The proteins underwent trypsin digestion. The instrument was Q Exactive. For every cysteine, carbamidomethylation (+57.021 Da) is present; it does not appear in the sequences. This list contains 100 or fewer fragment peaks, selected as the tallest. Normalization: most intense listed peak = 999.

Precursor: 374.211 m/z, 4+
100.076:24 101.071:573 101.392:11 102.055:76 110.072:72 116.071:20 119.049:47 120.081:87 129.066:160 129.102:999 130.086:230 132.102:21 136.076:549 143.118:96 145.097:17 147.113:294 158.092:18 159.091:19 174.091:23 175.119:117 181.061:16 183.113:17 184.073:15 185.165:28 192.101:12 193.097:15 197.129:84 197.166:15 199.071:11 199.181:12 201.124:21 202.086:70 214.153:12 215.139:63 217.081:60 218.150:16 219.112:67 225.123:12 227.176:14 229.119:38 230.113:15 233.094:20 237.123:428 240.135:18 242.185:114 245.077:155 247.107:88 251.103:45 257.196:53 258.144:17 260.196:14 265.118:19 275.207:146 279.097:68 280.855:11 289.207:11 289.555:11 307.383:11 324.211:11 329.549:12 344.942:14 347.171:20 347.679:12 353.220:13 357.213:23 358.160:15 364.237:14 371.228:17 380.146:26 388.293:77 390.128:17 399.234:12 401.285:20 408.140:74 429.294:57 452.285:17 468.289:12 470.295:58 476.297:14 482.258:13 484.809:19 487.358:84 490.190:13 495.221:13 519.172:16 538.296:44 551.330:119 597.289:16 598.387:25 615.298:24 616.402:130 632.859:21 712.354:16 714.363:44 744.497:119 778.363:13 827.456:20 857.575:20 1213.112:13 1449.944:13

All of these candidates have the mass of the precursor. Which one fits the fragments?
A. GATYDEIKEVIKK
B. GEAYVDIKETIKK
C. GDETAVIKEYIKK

It is A, GATYDEIKEVIKK.

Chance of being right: 0.99
Matched peaks: [(129.102, "y1-H2O"), (101.071, "a2"), (136.076, "imm Y"), (237.123, "TY-CO internal"), (147.113, "y1"), (130.086, "y1-NH3"), (129.066, "b2"), (245.077, "DE internal"), (275.207, "y2"), (616.402, "y5"), (551.330, "y9(2+)"), (744.497, "y6"), (242.185, "IK internal"), (247.107, "TY-H2O internal"), (487.358, "y4"), (388.293, "y3"), (102.055, "imm E"), (408.140, "YDE internal"), (279.097, "YD internal"), (217.081, "DE-CO internal"), (470.295, "IKEV internal"), (429.294, "y7(2+)"), (257.196, "y2-H2O"), (251.103, "YD-CO internal"), (229.119, "EV internal"), (380.146, "TYD internal"), (598.387, "y5-H2O"), (357.213, "KEV internal"), (201.124, "EV-CO internal"), (632.859, "y10(2+)"), (857.575, "y7"), (265.118, "TY internal"), (484.809, "y8-H2O(2+)"), (240.135, "KE-H2O internal"), (390.128, "YDE-H2O internal"), (371.228, "EIK internal"), (258.144, "KE internal"), (358.160, "DEI internal"), (230.113, "b3"), (364.237, "y6-NH3(2+)"), (490.190, "b5-H2O"), (353.220, "EIK-H2O internal"), (329.549, "y8(3+)")]